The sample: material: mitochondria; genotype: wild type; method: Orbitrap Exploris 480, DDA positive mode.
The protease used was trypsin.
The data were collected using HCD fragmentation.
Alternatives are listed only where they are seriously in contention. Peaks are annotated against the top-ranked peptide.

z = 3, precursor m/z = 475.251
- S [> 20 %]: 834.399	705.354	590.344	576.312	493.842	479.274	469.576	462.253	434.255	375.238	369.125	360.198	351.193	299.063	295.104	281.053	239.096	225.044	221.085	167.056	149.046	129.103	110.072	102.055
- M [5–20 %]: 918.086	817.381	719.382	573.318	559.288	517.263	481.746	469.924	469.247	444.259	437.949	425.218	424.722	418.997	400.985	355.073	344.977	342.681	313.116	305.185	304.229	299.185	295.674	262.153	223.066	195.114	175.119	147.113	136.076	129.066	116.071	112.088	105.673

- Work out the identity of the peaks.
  {"462.25": "b4", "576.31": "y5", "102.06": "Imm-E", "705.35": "y6", "434.26": "a4", "834.40": "y7", "590.34": "b5", "360.20": "b6++", "469.58": "precursor-NH3+++", "375.24": "y3", "351.19": "b6-H2O++", "262.15": "y2", "424.72": "b7++", "469.25": "precursor-H2O+++", "175.12": "y1", "299.19": "b3", "136.08": "Imm-Y", "573.32": "b5-NH3", "481.75": "b8++", "719.38": "b6", "817.38": "y7-NH3", "444.26": "y4-H2O", "295.67": "b5++", "559.29": "y5-NH3", "112.09": "Imm-R-NH3"}

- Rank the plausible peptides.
  RAAYKEENSISR (confidence 99%)

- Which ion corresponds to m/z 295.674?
  Identity of m/z 295.674: b5++ - the first 5 residues (RAAYK), charge 2+.

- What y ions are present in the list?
  y1, y2, y3, y5, y6 and y7.